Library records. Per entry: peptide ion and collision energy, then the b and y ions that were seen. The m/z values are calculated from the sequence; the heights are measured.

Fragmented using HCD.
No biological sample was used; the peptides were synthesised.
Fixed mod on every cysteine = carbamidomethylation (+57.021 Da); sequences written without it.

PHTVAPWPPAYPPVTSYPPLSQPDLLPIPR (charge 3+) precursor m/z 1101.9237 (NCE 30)
[175.119,50] <y1>,[235.119,34] <b2>,[272.172,43] <y2>,[336.167,9] <b3>,[412.255,13] <y7(2+)>,[435.235,19] <b4>,[443.732,24] <b8(2+)>,[482.309,87] <y4>,[492.259,13] <b9(2+)>,[506.272,95] <b5>
[527.777,18] <b10(2+)>,[595.393,27] <y5>,[603.325,23] <b6>,[609.309,29] <b11(2+)>,[657.835,34] <b12(2+)>,[673.396,54] <y12(2+)>,[706.362,19] <b13(2+)>,[708.477,88] <y6>,[721.922,999] <y13(2+)>,[755.896,29] <b14(2+)>
[789.404,137] <b7>,[803.454,21] <y14(2+)>,[806.420,22] <b15(2+)>,[849.936,24] <b16(2+)>,[886.457,26] <b8>,[920.556,155] <y8>,[931.467,10] <b17(2+)>,[983.510,9] <b9>,[1044.080,148] <y19(2+)>,[1048.615,27] <y9>
[1054.547,64] <b10>,[1135.647,52] <y10>,[1217.610,303] <b11>,[1248.731,27] <y11>,[1258.183,33] <y23(2+)>,[1314.663,10] <b12>,[1345.784,126] <y12>,[1442.837,484] <y13>,[1510.784,17] <b14>,[1605.900,21] <y14>
[1611.832,13] <b15>,[1692.932,17] <y15>,[1793.980,15] <y16>,[1861.927,51] <b17>

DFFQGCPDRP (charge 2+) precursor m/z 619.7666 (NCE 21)
[116.071,187] <y1>,[263.103,364] <b2>,[272.172,77] <y2>,[387.199,23] <y3>,[410.171,317] <b3>,[415.185,156] <y7(2+)>,[484.251,666] <y4>,[488.719,864] <y8(2+)>,[538.230,183] <b4>,[562.235,320] <b9(2+)>
[595.251,101] <b5>,[644.282,193] <y5>,[701.304,999] <y6>,[755.282,240] <b6>,[829.362,484] <y7>,[967.361,36] <b8>,[976.431,251] <y8>,[1123.463,182] <b9>

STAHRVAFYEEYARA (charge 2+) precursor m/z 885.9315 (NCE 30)
[480.257,781] <y4>,[553.284,325] <b5>,[609.299,572] <y5>,[646.307,257] <b11(2+)>,[687.844,207] <y11(2+)>,[727.839,219] <b12(2+)>,[756.373,237] <y12(2+)>,[841.408,999] <b14(2+)>,[870.458,198] <b8>,[901.405,272] <y7>
[1048.473,236] <y8>,[1119.510,225] <y9>,[1162.564,532] <b10>,[1218.579,458] <y10>,[1291.607,434] <b11>

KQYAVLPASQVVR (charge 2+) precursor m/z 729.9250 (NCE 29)
[175.119,70] <y1>,[257.161,164] <b2>,[274.187,16] <y2>,[373.256,12] <y3>,[378.722,26] <y7(2+)>,[420.224,130] <b3>,[435.264,14] <y8(2+)>,[491.261,108] <b4>,[501.314,13] <y4>,[588.346,27] <y5>
[590.330,191] <b5>,[601.848,2] <y11(2+)>,[659.383,31] <y6>,[665.878,27] <y12(2+)>,[703.414,251] <b6>,[756.436,999] <y7>,[800.466,3] <b7>,[869.520,428] <y8>,[871.504,7] <b8>,[958.536,2] <b9>
[968.589,235] <y9>,[1039.626,233] <y10>,[1086.594,3] <b10>,[1185.663,8] <b11>,[1202.689,439] <y11>,[1284.731,6] <b12>,[1330.748,99] <y12>

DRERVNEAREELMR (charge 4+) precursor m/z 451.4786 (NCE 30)
[175.119,626] <y1>,[272.135,46] <b2>,[279.143,146] <b4(2+)>,[306.159,274] <y2>,[376.195,172] <b9(3+)>,[385.699,80] <b6(2+)>,[401.178,38] <b3>,[419.243,275] <y3>,[450.220,500] <b7(2+)>,[452.737,999] <y7(2+)>
[462.224,413] <b11(3+)>,[468.246,190] <y11(3+)>,[485.739,115] <b8(2+)>,[499.918,130] <b12(3+)>,[511.260,380] <y12(3+)>,[517.258,206] <y8(2+)>,[543.599,312] <b13(3+)>,[548.286,189] <y4>,[574.280,268] <y9(2+)>,[623.814,112] <y10(2+)>
[677.329,118] <y5>

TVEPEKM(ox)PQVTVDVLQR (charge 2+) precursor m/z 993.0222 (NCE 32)
[175.119,107] <y1>,[201.123,192] <b2>,[330.166,120] <b3>,[515.330,197] <y4>,[630.357,62] <y5>,[684.356,41] <b6>,[715.395,95] <y12(2+)>,[729.425,60] <y6>,[828.443,369] <y14(2+)>,[830.473,174] <y7>
[831.392,91] <b7>,[929.541,78] <y8>,[1154.653,999] <y10>,[1301.688,128] <y11>